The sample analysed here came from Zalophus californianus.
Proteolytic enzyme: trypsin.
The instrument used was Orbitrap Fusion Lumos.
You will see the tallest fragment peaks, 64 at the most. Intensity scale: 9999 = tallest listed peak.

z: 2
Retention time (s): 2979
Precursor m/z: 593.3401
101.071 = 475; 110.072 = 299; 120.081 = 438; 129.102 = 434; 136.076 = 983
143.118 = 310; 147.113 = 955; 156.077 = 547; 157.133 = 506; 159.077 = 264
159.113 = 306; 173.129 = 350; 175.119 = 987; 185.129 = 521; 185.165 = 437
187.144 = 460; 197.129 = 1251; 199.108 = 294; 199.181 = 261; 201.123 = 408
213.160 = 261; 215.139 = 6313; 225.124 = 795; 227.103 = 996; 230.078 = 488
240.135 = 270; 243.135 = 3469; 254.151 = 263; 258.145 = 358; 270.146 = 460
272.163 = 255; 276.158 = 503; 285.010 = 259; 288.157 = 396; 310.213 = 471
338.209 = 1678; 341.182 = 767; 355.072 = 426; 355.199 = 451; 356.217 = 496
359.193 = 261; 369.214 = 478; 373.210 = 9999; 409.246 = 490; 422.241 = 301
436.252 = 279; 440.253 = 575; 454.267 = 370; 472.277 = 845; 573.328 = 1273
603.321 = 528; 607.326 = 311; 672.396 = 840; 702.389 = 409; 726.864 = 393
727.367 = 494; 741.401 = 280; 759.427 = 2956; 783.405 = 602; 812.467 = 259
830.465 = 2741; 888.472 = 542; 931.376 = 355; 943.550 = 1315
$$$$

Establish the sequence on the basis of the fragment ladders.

The precursor is at m/z 593.3401, its charge is 2+, and its neutral mass is 1184.666 Da.

y ladder as read from the C-terminus, with water plus a proton (19.018) as the base:
y1 147.113: +128.095 = K
y2 276.158: +129.045 = E
y3 373.210: +97.052 = P
y4 472.277: +99.067 = V
y5 573.328: +101.051 = T
y6 672.396: +99.068 = V
y7 759.427: +87.031 = S
y8 830.465: +71.038 = A
y9 943.550: +113.085 = L/I
End of the y ladder to MH+: 242.12 = maybe E + L/I, or K + N; order not shown

b series | from N-terminus | start H+ (1.007):
b2 243.135: +242.128 = maybe E + L/I, or K + N; order not shown
b3 356.217: +113.082 = L/I

These singly charged ions give only part of the sequence: <242.128>LASVTVPEK. Read L as L or I.

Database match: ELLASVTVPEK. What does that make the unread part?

242.128 = EL (calculated 242.127)
Whole peptide: calculated 1184.665 Da, measured 1184.666.

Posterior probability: 0.99
What each peak is:
- y1-H2O, 129.102
- y1, 147.113
- internal LA-CO, 157.133
- internal AS, 159.077
- internal VT-CO, 173.129
- internal LA, 185.129
- internal VP, 197.129
- internal PE-CO, 199.108
- internal VT, 201.123
- a2, 215.139
- b2-H2O, 225.124
- internal PE, 227.103
- b2, 243.135
- internal LAS-H2O, 254.151
- y2-H2O, 258.145
- internal SVT-H2O, 270.146
- internal LAS, 272.163
- y2, 276.158
- internal SVT, 288.157
- b3-H2O, 338.209
- y3-H2O, 355.199
- b3, 356.217
- internal ASVT, 359.193
- y3, 373.210
- b4-H2O, 409.246
- y4-H2O, 454.267
- y4, 472.277
- y5, 573.328
- y6, 672.396
- y7, 759.427
- y8, 830.465
- y9, 943.550